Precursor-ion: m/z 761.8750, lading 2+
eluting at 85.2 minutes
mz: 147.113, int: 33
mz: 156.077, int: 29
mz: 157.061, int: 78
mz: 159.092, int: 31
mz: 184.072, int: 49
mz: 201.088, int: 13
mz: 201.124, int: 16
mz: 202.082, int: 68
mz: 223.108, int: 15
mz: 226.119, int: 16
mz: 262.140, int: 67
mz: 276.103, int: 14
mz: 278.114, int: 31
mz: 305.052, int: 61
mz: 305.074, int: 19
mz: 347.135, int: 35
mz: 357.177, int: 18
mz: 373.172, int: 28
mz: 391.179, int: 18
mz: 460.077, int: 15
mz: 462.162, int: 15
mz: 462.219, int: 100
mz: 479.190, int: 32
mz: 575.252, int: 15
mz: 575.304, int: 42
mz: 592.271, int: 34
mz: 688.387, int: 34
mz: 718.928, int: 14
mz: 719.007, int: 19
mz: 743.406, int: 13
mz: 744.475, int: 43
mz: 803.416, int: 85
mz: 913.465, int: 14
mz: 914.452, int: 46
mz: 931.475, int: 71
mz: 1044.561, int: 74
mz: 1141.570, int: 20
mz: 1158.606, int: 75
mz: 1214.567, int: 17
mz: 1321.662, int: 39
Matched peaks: 147.113 is y(1) +K, 262.140 is y(2) +D, 391.179 is y(3) +E, 462.219 is y(4) +A, 575.304 is y(5) +L, 688.387 is y(6) +L, 803.416 is y(7) +D, 931.475 is y(8) +Q, 1044.561 is y(9) +L, 1158.606 is y(10) +N, 1321.662 is y(11) +Y, 202.082 is b(2) +(+57.02)-GS, 479.190 is b(4) +YN, 592.271 is b(5) +L, 373.172 is y(3)-H2O, 913.465 is y(8)-H2O, 914.452 is y(8)-NH3, 1141.570 is y(10)-NH3, 184.072 is b(2)-H2O, 347.135 is b(3)-H2O, 462.162 is b(4)-NH3, 575.252 is b(5)-NH3, 201.088 is internal AE, 278.114 is internal YN, 357.177 is internal LQD
Match: (+57.02)-GSYNLQDLLAEDK
How sure: medium, 65%
Neutral mass: 1521.735 Da

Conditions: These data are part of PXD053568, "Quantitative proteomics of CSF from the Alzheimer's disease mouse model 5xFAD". The sample derives from Mus musculus. The digesting enzyme was trypsin. The spectra come from Q Exactive HF, and fragmentation was by HCD.